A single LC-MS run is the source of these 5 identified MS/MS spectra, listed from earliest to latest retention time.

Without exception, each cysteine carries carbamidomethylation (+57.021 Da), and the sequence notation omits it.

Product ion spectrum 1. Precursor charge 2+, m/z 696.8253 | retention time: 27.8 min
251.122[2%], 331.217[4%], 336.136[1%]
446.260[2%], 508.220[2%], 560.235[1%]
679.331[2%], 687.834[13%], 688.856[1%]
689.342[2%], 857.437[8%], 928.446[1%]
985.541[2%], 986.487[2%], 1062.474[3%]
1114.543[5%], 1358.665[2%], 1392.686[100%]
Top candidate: FMGAEPDQAAIDK
How sure: 0.90
Close rivals: -
PTMs: none
Precursor error: -2.2 ppm
Matched intensity: 21%
Taxon: Caulobacter vibrioides
Fragment assignments: 251.12 (a2+), 336.14 (b3+), 446.26 (y4+), 687.83 (prec-H2O++), 857.44 (y8+), 986.49 (y9+), 1114.54 (y11+)

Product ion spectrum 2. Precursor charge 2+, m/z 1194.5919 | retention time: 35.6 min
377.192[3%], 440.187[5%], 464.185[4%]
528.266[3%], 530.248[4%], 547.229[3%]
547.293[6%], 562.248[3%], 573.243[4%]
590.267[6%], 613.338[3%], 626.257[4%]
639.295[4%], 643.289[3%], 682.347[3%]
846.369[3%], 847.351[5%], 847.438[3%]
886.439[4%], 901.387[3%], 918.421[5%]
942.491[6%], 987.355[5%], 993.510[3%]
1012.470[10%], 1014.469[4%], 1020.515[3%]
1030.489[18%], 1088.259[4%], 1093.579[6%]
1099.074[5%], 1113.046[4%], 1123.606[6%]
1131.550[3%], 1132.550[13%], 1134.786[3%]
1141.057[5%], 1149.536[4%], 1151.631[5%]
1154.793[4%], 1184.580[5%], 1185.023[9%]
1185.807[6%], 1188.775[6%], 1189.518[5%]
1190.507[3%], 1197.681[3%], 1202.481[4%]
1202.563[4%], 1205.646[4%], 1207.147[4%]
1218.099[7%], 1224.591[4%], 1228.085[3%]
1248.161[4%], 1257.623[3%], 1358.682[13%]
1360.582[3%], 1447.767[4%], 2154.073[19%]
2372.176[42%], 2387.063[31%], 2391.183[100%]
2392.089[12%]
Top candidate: YANGPSAGQAITAPGSLNGNGLAMR
How sure: 0.90
Close rivals: -
PTMs: none
Precursor error: +1.7 ppm
Matched intensity: 21%
Taxon: Caulobacter vibrioides
Fragment assignments: 377.19 (y3+), 547.29 (y5+), 590.27 (b6+), 643.29 (b7-H2O+), 846.37 (b9+), 1012.47 (b11-H2O+), 1020.52 (y22++), 1030.49 (b11+), 1113.05 (y24++), 1131.55 (b12+), 1184.58 (b13-H2O+), 1202.56 (b13+), 1257.62 (y13+), 1358.68 (y14+), 2154.07 (y23+)

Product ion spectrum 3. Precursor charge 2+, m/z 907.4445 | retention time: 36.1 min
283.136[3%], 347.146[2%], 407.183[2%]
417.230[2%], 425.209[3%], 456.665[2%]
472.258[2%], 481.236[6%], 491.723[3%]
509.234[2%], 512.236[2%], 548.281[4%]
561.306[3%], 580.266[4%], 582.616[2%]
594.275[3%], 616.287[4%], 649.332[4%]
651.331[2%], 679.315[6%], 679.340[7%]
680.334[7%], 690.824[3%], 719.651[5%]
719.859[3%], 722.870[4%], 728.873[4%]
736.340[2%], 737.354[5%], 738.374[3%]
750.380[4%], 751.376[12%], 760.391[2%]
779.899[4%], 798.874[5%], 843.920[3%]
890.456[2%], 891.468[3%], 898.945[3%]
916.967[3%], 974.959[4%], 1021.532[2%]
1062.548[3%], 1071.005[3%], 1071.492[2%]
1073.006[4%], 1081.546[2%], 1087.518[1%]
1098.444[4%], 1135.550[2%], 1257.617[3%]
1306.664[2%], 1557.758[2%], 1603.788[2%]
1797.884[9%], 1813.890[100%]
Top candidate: GAWGHAVGGMGAITQAMAK
How sure: 0.90
Close rivals: -
PTMs: none
Precursor error: -1.0 ppm
Matched intensity: 48%
Taxon: Caulobacter vibrioides
Fragment assignments: 509.23 (b5+), 548.28 (y5+), 580.27 (b6+), 649.33 (y6+), 679.34 (b7+), 736.34 (b8+), 750.38 (y16++), 798.87 (b17++), 898.95 (prec-NH3++), 1021.53 (y10+), 1135.55 (y12+), 1813.89 (prec+)

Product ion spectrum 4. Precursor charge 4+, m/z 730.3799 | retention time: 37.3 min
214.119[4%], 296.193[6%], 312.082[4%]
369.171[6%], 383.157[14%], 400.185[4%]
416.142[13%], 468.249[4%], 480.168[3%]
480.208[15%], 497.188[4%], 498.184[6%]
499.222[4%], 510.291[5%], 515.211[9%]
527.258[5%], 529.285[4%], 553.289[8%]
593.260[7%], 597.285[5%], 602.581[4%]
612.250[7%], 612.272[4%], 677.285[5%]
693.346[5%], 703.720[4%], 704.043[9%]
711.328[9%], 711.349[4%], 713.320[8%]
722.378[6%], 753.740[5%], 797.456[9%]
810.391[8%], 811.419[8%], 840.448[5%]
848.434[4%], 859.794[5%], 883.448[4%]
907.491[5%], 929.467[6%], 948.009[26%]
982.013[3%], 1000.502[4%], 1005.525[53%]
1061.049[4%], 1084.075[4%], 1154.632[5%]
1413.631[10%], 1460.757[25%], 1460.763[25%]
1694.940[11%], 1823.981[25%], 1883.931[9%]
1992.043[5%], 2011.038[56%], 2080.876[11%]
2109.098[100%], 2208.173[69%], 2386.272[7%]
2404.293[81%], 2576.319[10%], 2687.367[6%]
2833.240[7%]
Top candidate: VNEGDPVVVDAETQEAWLRPRPDVVK
How sure: 0.90
Close rivals: -
PTMs: none
Precursor error: -1.0 ppm
Matched intensity: 60%
Taxon: Caulobacter vibrioides
Fragment assignments: 214.12 (b2+), 383.16 (b4-NH3+), 400.19 (b4+), 416.14 (internal NEGD), 498.18 (b5-NH3+), 510.29 (internal PVVVD), 515.21 (b5+), 612.27 (b6+), 703.72 (y18+++), 711.33 (b7+), 797.46 (y13++), 810.39 (b8+), 840.45 (y22+++), 948.01 (y16++), 1005.53 (y17++), 1694.94 (y14+), 1823.98 (y15+), 1992.04 (y17-H2O+), 2109.10 (y18+), 2208.17 (y19+), 2386.27 (y21-H2O+), 2404.29 (y21+), 2576.32 (y23+), 2687.37 (y24-H2O+)

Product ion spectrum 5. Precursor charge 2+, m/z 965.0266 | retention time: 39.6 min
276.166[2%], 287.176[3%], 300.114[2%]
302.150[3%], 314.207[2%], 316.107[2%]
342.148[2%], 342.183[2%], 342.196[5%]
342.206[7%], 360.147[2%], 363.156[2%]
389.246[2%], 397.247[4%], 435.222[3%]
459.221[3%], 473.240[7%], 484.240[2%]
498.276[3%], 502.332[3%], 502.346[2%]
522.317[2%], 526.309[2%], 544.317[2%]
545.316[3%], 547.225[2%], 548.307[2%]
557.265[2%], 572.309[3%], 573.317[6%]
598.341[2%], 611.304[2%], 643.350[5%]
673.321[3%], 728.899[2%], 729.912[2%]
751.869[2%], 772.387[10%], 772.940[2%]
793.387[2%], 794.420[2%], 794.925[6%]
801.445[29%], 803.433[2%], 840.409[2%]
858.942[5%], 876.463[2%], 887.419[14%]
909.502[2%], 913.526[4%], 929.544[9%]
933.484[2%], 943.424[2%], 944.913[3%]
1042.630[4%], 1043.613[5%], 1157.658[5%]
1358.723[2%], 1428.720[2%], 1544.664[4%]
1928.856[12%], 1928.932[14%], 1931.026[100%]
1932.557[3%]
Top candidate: IVEMVAEDLKPSDILTR
How sure: 0.99
Close rivals: -
PTMs: none
Precursor error: +5.1 ppm
Matched intensity: 33%
Taxon: Caulobacter vibrioides
Fragment assignments: 276.17 (y2+), 302.15 (internal MVA), 314.21 (a3+), 342.21 (b3+), 389.25 (y3+), 473.24 (b4+), 502.33 (y4+), 544.32 (a5+), 572.31 (b5+), 643.35 (b6+), 728.90 (y13++), 772.39 (b7+), 794.42 (y14++), 801.45 (y7+), 858.94 (y15++), 887.42 (b8+), 929.54 (y8+), 1042.63 (y9+), 1157.66 (y10+)

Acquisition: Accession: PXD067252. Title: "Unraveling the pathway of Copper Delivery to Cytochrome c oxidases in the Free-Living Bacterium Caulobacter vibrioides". Derived from Caulobacter vibrioides NA1000. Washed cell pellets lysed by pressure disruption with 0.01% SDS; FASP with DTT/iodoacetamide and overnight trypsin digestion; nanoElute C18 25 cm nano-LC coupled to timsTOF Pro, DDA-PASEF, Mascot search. Sample details: strain: NA1000; material: whole cells. Proteins were proteolysed with trypsin. Mass spectrometer: timsTOF Pro.